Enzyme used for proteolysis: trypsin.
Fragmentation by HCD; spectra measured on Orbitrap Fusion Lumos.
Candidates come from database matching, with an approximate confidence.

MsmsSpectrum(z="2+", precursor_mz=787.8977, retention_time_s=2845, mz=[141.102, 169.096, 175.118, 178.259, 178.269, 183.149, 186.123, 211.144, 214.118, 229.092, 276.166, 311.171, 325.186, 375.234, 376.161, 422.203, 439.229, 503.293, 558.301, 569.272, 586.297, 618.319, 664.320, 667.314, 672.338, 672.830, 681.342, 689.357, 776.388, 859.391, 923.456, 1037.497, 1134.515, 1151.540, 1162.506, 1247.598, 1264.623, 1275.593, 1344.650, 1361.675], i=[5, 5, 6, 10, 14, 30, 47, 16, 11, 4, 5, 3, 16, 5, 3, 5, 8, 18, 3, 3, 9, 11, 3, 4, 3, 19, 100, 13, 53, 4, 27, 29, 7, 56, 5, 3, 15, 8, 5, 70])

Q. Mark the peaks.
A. 175.118: y1 +R, 276.166: y2 +T, 375.234: y3 +V, 503.293: y4 +Q, 618.319: y5 +D, 689.357: y6 +A, 776.388: y7 +S, 923.456: y8 +F, 1037.497: y9 +N, 1151.540: y10 +N, 1264.623: y11 +L, 1361.675: y12 +P, 681.342: y12(2+), 214.118: b2 +NV, 311.171: b3 +P, 1134.515: y10-NH3, 1247.598: y11-NH3, 1344.650: y12-NH3, 672.830: y12-NH3(2+), 186.123: a2, 183.149: int PL-CO, 211.144: int PL, 229.092: int NN, 325.186: int PLN, 376.161: int NNF, 439.229: int PLNN, 586.297: int PLNNF

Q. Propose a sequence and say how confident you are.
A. NVPLNNFSADQVTR 0.99

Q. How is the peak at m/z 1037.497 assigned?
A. m/z 1037.497 = y9; the last 9 residues (NFSADQVTR), charge 1+.

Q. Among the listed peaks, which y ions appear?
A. y1, y2, y3, y4, y5, y6, y7, y8, y9, y10, y11 and y12.

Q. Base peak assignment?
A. m/z 681.342 is identified as y12(2+), representing the last 12 residues (PLNNFSADQVTR), charge 2+.

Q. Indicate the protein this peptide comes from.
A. NADH dehydrogenase [ubiquinone] 1 alpha subcomplex subunit 2 (NDUFA2, A0A2I3LYX9, Papio anubis), residues 76 to 89 (other genes whose proteins hold it: 1).